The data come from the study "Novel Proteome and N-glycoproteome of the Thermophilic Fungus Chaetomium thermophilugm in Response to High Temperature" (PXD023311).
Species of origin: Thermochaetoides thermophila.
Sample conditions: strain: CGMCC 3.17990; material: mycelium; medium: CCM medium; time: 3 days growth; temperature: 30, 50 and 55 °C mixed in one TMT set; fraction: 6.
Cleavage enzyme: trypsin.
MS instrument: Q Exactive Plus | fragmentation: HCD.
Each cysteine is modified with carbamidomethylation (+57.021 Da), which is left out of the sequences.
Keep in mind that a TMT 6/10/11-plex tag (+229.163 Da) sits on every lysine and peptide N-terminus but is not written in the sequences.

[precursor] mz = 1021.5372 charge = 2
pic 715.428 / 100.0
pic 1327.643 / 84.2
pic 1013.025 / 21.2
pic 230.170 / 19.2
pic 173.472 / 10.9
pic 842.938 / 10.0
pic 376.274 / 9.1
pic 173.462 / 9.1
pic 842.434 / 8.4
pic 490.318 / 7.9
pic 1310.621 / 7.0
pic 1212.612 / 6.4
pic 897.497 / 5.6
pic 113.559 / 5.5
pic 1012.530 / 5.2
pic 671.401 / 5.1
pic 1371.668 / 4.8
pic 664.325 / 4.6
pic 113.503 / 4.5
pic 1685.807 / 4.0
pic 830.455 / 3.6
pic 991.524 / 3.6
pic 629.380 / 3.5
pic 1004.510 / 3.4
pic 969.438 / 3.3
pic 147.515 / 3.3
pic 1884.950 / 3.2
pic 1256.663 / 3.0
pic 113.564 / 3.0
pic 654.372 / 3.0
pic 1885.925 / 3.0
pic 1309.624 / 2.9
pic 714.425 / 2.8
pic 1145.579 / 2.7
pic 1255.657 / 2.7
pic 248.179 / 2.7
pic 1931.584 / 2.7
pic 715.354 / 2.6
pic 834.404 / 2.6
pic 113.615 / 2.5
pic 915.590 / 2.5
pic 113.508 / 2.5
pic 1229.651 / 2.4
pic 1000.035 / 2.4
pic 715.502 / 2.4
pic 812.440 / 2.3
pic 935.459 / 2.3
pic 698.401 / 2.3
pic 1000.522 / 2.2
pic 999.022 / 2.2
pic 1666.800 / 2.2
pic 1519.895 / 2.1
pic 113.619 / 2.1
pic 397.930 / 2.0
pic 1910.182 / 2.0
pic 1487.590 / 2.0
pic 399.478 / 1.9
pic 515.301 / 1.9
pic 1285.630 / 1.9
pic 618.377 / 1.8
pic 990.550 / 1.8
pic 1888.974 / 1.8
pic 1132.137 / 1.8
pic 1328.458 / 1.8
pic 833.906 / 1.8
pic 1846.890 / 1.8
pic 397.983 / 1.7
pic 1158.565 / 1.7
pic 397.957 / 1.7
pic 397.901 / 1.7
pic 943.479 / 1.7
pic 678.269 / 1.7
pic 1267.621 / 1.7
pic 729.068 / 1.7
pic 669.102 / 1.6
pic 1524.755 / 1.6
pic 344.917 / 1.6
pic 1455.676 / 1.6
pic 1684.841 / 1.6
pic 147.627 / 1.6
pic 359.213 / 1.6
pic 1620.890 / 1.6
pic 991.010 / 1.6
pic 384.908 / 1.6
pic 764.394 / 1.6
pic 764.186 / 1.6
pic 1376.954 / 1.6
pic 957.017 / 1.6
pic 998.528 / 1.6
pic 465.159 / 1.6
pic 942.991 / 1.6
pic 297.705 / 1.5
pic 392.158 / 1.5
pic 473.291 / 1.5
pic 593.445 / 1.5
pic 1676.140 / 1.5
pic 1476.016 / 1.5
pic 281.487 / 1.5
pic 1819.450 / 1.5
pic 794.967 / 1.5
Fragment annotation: whole tag = 230.170, b1 = 359.213, y1 = 376.274, y2-NH3 = 473.291, y2 = 490.318, b3 = 515.301, y3 = 618.377, b4-NH3 = 654.372, b9++ = 664.325, b4 = 671.401, y4-NH3 = 698.401, y4 = 715.428, y10++ = 764.394, y5-H2O = 812.440, y5 = 830.455, b12++ = 833.906, b12++ M+1 = 834.404, y12++ = 842.434, y12++ M+1 = 842.938, b6 = 897.497, precursor-H2O++ = 1012.530, precursor-NH3++ = 1013.025, y7 = 1145.579, b8 = 1212.612, b9-H2O = 1309.624, b9-NH3 = 1310.621, b9 = 1327.643, y9 = 1371.668, b12 = 1666.800
Top hit: EGVRPEWEDPQNK (confidence 99%)
Precursor mass error: -1.8 ppm | Explained intensity: 66% | Bonds covered: 9 of 12 | From protein: Eukaryotic translation initiation factor 4E-like protein (CTHT_0058450, G0SCU4) | Protein positions: 108-120 | Order taken from the database: G2-V3, P5-E6, W7-E8